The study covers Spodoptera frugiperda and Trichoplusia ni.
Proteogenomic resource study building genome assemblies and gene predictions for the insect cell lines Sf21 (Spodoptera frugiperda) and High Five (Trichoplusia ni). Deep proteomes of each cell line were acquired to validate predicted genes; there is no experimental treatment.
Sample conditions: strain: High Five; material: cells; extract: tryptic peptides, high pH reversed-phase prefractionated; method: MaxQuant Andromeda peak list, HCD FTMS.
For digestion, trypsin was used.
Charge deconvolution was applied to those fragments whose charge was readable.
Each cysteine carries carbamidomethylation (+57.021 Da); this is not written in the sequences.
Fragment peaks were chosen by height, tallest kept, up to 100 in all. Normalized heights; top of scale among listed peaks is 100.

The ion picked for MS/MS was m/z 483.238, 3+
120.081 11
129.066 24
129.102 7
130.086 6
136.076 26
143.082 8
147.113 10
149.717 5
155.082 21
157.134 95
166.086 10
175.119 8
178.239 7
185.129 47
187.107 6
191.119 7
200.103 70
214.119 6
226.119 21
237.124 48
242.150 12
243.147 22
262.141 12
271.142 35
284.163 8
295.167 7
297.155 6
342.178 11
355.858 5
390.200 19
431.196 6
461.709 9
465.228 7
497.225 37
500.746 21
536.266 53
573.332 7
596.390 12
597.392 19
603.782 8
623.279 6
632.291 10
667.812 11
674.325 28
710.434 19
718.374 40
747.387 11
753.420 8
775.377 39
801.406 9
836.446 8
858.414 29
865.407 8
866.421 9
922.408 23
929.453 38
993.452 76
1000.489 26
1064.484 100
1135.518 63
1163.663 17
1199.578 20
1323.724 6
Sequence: LAGAAAAM(+15.99)THFQDK
Reliability: 0.99
Also possible: none found
Intensity explained: 65%; Order not fixed by the main ion series: H10-F11
Peak assignments:
- 120.081: immonium F
- 129.066: internal-AG
- 129.102: y1-18
- 130.086: y1-17
- 143.082: internal-AA
- 147.113: y1
- 157.134: a2
- 185.129: b2
- 200.103: internal-AGA
- 214.119: internal-AAA
- 242.150: b3
- 262.141: y2
- 271.142: internal-AGAA
- 390.200: y3
- 461.709: y7(2+)
- 465.228: y8-64(2+)
- 497.225: y8(2+)
- 603.782: y11(2+)
- 632.291: y12(2+)
- 667.812: y13(2+)
- 674.325: y5
- 775.377: y6
- 858.414: y7-64
- 922.408: y7
- 929.453: y8-64
- 993.452: y8
- 1000.489: y9-64
- 1064.484: y9
- 1135.518: y10
- 1199.578: y12-64